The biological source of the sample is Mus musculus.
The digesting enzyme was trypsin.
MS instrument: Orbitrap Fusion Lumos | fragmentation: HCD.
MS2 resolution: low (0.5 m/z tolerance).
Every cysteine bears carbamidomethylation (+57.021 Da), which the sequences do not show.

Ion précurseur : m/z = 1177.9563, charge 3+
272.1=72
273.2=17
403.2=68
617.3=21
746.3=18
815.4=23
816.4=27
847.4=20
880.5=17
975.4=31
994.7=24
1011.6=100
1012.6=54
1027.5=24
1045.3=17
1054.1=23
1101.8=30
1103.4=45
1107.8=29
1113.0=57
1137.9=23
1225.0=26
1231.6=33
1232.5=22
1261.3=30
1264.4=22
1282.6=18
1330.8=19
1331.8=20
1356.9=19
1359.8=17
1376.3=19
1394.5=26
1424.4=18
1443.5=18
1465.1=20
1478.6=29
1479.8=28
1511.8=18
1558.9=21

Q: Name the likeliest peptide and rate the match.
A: TMLAERIPVPSSPVPIATIDLVQQQTEDVMPR
Reliability: almost certain

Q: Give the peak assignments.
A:
* 272.1 = y2
* 403.2 = y3
* 617.3 = y5
* 746.3 = y6
* 815.4 = b7
* 847.4 = y7
* 880.5 = b17²⁺
* 975.4 = y8
* 1011.6 = b9
* 1012.6 = b9 iso1
* 1027.5 = y18²⁺
* 1045.3 = b20²⁺
* 1101.8 = b21²⁺
* 1103.4 = y9
* 1231.6 = y10
* 1232.5 = y10 iso1
* 1261.3 = y23²⁺
* 1282.6 = b12
* 1330.8 = y11
* 1331.8 = y11 iso1
* 1478.6 = b14
* 1479.8 = b14 iso1

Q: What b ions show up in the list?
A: b7, b9, b12, b14, b17, b20 and b21.

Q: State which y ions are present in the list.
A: y2, y3, y5, y6, y7, y8, y9, y10, y11, y18 and y23.

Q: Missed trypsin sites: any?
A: 1: after R6.

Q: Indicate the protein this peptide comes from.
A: Major facilitator superfamily domain-containing protein 6 (Mfsd6, Q8CBH5), residues 636 to 667.